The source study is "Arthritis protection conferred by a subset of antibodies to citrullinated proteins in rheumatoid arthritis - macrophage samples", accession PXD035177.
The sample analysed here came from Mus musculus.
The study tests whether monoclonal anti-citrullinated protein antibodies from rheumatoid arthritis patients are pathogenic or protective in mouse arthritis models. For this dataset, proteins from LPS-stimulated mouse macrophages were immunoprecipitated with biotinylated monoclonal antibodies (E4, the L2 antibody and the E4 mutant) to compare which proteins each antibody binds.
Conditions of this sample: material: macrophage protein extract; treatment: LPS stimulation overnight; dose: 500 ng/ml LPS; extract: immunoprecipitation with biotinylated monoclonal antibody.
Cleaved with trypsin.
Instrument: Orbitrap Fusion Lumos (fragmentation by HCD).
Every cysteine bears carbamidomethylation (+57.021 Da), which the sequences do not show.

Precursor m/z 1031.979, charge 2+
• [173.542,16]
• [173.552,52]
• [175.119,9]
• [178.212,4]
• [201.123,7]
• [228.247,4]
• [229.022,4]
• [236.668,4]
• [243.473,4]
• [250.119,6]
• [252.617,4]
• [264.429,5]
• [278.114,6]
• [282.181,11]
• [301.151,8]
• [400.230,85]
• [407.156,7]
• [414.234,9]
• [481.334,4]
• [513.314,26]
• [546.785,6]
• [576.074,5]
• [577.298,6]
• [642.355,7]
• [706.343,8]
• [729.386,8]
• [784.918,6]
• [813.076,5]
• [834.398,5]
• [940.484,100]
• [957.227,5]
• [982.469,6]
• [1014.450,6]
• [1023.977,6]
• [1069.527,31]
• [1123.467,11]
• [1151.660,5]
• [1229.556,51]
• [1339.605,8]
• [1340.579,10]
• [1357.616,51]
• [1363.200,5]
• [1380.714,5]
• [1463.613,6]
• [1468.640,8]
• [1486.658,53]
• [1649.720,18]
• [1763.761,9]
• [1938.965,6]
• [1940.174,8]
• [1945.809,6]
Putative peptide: LSVNYEQCEPNSELPQR, probability 0.99
Formula: C86H135N25O32S; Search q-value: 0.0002; Source protein: Interferon-induced, double-stranded RNA-activated protein kinase (Eif2ak2, Q03963); Location: 109-125; Protein's organism: Mus musculus; Precursor neutral mass: 2061.943 Da; Order not shown by the fragments: L1-S2, P10-N11, P15-Q16
Labelled peaks:
175.12,y1
400.23,y3
513.31,y4
642.36,y5
729.39,y6
940.48,y8
1069.53,y9
1229.56,y10
1357.62,y11
1486.66,y12
1649.72,y13
1763.76,y14
201.12,b2
414.23,b4
577.30,b5
706.34,b6
834.40,b7
1123.47,b9
1339.61,y11-H2O
1340.58,y11-NH3
1468.64,y12-H2O
282.18,b3-H2O
250.12,internal-NY-CO
278.11,internal-NY
301.15,internal-SVN
407.16,internal-NYE